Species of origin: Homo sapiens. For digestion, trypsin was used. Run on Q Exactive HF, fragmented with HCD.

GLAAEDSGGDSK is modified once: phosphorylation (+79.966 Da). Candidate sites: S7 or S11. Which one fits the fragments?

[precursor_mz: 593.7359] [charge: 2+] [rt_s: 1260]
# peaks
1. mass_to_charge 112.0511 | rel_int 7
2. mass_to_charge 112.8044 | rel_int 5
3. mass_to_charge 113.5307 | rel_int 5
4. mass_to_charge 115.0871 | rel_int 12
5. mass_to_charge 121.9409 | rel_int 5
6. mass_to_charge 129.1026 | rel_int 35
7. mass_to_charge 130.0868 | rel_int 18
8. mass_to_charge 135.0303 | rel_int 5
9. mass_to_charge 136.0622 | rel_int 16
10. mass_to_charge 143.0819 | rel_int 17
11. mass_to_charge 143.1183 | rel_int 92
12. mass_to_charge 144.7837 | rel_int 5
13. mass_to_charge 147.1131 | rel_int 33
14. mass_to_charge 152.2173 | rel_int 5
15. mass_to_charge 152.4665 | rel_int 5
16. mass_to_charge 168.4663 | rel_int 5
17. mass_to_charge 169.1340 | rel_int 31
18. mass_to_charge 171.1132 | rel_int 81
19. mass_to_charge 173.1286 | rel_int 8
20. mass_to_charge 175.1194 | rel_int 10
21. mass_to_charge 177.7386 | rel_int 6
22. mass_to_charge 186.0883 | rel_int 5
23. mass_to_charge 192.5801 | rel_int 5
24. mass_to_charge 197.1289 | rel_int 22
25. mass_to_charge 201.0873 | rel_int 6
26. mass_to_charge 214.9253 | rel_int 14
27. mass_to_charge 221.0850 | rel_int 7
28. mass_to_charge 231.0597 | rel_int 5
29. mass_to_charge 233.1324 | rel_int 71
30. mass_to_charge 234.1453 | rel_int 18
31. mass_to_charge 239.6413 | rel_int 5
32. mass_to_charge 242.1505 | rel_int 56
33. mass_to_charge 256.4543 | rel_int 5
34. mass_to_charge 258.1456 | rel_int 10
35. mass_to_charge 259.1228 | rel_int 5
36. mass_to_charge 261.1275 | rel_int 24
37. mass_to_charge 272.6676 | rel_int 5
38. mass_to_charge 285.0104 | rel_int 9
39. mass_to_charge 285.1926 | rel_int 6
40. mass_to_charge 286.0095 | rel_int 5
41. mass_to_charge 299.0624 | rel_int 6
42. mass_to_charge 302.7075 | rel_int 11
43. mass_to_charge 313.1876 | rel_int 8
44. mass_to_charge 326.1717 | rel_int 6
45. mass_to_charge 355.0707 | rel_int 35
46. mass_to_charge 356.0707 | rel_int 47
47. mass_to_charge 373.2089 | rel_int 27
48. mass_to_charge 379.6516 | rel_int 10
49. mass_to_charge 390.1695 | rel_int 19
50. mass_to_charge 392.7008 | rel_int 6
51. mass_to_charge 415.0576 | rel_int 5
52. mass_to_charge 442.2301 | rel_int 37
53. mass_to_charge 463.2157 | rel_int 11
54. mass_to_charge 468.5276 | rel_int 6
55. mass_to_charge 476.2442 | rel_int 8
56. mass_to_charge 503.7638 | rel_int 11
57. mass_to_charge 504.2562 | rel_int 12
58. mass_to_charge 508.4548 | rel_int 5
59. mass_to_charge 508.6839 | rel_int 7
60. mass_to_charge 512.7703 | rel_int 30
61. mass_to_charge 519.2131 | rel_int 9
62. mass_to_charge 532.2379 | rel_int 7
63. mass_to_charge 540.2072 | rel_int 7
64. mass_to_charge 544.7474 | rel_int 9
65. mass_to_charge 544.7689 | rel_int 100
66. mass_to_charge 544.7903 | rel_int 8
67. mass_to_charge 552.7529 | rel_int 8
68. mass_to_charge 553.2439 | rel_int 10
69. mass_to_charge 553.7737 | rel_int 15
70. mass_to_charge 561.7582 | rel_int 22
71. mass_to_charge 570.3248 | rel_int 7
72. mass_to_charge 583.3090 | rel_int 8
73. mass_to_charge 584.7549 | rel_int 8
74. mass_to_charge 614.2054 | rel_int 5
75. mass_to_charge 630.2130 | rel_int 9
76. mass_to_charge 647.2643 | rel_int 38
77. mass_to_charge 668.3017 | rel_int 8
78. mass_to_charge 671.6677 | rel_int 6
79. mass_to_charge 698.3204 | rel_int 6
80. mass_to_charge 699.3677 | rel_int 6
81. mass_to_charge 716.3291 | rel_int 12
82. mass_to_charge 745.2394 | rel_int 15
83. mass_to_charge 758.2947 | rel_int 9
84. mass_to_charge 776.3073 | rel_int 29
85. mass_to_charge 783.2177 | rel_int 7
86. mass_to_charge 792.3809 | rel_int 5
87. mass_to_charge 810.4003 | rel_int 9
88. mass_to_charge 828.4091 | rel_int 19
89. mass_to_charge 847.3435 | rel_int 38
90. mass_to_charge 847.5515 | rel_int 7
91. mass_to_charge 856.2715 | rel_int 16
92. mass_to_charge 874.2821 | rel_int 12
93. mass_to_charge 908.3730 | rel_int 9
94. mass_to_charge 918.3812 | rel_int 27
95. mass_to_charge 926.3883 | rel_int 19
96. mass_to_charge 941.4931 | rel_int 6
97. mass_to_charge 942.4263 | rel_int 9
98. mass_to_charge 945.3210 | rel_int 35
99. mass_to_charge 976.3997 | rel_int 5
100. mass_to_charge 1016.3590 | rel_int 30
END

The location is S7: GLAAEDS(ph)GGDSK. On the basis of y2 at 234.1453 and y5 at 463.2157, the site that fits is S7, not S11.

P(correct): 0.99
Explained peaks: 129.1026 (y1-H2O), 130.0868 (y1-NH3), 143.1183 (a2), 147.1131 (y1), 171.1132 (b2), 234.1453 (y2), 242.1505 (b3), 285.1926 (a4), 313.1876 (b4), 442.2301 (b5), 463.2157 (y5), 508.6839 (y10^2), 532.2379 (y6-H3PO4), 544.7474 (parent-H3PO4^2), 630.2130 (y6), 647.2643 (y7-H3PO4), 745.2394 (y7), 776.3073 (y8-H3PO4), 847.3435 (y9-H3PO4), 856.2715 (y8-H2O), 874.2821 (y8), 918.3812 (y10-H3PO4), 945.3210 (y9), 1016.3590 (y10)